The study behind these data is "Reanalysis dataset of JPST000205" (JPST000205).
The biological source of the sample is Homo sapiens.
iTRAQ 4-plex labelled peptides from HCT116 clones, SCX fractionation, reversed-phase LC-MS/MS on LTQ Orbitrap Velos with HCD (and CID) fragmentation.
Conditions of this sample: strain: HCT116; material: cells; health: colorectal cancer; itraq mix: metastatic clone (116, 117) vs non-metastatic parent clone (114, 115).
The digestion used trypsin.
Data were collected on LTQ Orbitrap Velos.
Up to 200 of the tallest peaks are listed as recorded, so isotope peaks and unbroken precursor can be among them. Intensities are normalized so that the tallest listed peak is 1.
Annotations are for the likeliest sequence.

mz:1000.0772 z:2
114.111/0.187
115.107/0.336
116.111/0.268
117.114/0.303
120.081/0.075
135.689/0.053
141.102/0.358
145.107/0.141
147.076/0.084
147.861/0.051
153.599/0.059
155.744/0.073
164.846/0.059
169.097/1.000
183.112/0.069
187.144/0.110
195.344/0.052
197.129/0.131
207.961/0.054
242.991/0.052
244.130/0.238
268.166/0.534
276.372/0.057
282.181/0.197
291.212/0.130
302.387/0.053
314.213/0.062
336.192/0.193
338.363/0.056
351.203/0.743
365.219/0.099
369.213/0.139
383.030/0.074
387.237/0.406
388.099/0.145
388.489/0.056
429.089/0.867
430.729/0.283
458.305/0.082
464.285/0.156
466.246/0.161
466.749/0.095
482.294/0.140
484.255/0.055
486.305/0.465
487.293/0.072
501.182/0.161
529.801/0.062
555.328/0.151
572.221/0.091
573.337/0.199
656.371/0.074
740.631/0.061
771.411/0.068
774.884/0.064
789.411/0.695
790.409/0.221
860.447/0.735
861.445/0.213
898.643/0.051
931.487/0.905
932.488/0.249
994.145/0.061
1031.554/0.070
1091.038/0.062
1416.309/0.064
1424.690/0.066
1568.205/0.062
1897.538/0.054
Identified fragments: 931.487 is b8, 860.447 is b7, 789.411 is b6, 268.166 is VPA internal, 486.305 is b3, 387.237 is b2, 115.107 is tag reporter, 117.114 is tag reporter, 116.111 is tag reporter, 932.488 is b8 isotope, 790.409 is b6 isotope, 861.445 is b7 isotope, 573.337 is b4, 114.111 is tag reporter, 555.328 is b4-H2O, 369.213 is PAVT internal, 458.305 is a3, 656.371 is b5-H2O
What it could be:
1. [iTRAQ4plex]-IEVSTDAAVLSVPAVTLVA (high, 90%)
Calculated mass: 1998.1371 Da | Explained intensity: 46% | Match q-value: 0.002 | Protein: SPATS2-like protein (SPATS2L, Q9NUQ6) | Protein's organism: Homo sapiens | Order not fixed by the main ion series: I1-E2, T5-D6, V9-A19